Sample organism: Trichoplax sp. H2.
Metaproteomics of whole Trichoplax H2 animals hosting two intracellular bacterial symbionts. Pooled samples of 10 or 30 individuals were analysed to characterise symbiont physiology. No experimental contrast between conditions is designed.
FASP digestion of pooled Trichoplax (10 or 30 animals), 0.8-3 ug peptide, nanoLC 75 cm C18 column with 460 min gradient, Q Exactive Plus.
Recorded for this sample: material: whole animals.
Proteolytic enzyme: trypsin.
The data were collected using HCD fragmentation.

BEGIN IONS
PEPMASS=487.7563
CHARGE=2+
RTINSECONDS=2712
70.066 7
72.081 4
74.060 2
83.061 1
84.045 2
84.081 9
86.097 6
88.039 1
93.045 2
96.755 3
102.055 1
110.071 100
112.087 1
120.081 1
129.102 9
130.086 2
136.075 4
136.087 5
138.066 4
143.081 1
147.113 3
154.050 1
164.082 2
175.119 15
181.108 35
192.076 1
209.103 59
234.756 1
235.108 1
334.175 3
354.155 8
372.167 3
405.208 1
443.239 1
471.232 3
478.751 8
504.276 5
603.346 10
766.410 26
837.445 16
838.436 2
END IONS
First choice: HAYVVTER
Probability: 99%
Explained intensity: 84%
Cleavages seen: 6 of 7
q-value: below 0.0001
From protein: Sarcosine dehydrogenase, mitochondrial (TRIADDRAFT_53512, B3RPF1)
Position in protein: 357-364
Residues the ladder does not order: T6-E7
Matched peaks:
y1 175.119
y3 405.208
y4 504.276
y5 603.346
y6 766.410
y7 837.445
b2 209.103
b3 372.167
b4 471.232
b3-H2O 354.155
a2 181.108
a4 443.239
parent-H2O++ 478.751
int(AY) 235.108
int(AYV) 334.175
V immonium 72.081
T immonium 74.060
E-H2O immonium 84.045
E immonium 102.055
H immonium 110.071
R-NH3 immonium 112.087
Y immonium 136.075